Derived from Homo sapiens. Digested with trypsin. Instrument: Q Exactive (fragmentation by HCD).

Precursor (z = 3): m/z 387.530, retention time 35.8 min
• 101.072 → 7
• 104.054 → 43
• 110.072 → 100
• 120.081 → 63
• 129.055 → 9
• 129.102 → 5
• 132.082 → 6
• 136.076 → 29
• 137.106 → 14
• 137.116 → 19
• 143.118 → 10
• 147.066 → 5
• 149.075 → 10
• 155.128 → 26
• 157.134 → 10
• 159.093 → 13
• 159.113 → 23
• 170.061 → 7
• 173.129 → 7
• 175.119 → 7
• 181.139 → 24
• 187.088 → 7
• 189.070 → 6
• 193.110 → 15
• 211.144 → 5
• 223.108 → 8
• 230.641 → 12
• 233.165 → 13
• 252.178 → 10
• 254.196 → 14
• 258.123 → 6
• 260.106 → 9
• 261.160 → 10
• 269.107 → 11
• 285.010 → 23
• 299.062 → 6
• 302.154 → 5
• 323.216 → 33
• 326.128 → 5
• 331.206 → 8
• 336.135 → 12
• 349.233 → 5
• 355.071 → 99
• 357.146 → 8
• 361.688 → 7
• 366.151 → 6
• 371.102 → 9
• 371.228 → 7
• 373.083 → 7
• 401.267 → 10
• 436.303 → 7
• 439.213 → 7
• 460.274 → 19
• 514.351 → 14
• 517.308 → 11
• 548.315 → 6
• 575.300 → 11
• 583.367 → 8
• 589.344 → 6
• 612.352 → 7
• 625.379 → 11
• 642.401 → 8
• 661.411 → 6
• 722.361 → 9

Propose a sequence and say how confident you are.
HMGLFDHAAR[Label:13C(6)]
Confidence in the match: secure

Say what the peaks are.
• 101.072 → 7 unassigned
• 104.054 → 43 immonium M
• 110.072 → 100 immonium H
• 120.081 → 63 immonium F
• 129.055 → 9 unassigned
• 129.102 → 5 unassigned
• 132.082 → 6 unassigned
• 136.076 → 29 unassigned
• 137.106 → 14 unassigned
• 137.116 → 19 unassigned
• 143.118 → 10 unassigned
• 147.066 → 5 unassigned
• 149.075 → 10 unassigned
• 155.128 → 26 unassigned
• 157.134 → 10 unassigned
• 159.093 → 13 unassigned
• 159.113 → 23 unassigned
• 170.061 → 7 unassigned
• 173.129 → 7 unassigned
• 175.119 → 7 unassigned
• 181.139 → 24 y1+
• 187.088 → 7 unassigned
• 189.070 → 6 unassigned
• 193.110 → 15 unassigned
• 211.144 → 5 unassigned
• 223.108 → 8 unassigned
• 230.641 → 12 y4++
• 233.165 → 13 unassigned
• 252.178 → 10 y2+
• 254.196 → 14 unassigned
• 258.123 → 6 unassigned
• 260.106 → 9 unassigned
• 261.160 → 10 unassigned
• 269.107 → 11 b2+
• 285.010 → 23 unassigned
• 299.062 → 6 unassigned
• 302.154 → 5 int. MGL
• 323.216 → 33 y3+
• 326.128 → 5 b3+
• 331.206 → 8 unassigned
• 336.135 → 12 unassigned
• 349.233 → 5 unassigned
• 355.071 → 99 unassigned
• 357.146 → 8 unassigned
• 361.688 → 7 y6++
• 366.151 → 6 unassigned
• 371.102 → 9 unassigned
• 371.228 → 7 unassigned
• 373.083 → 7 unassigned
• 401.267 → 10 unassigned
• 436.303 → 7 unassigned
• 439.213 → 7 b4+
• 460.274 → 19 y4+
• 514.351 → 14 unassigned
• 517.308 → 11 unassigned
• 548.315 → 6 unassigned
• 575.300 → 11 y5+
• 583.367 → 8 unassigned
• 589.344 → 6 unassigned
• 612.352 → 7 unassigned
• 625.379 → 11 unassigned
• 642.401 → 8 unassigned
• 661.411 → 6 unassigned
• 722.361 → 9 y6+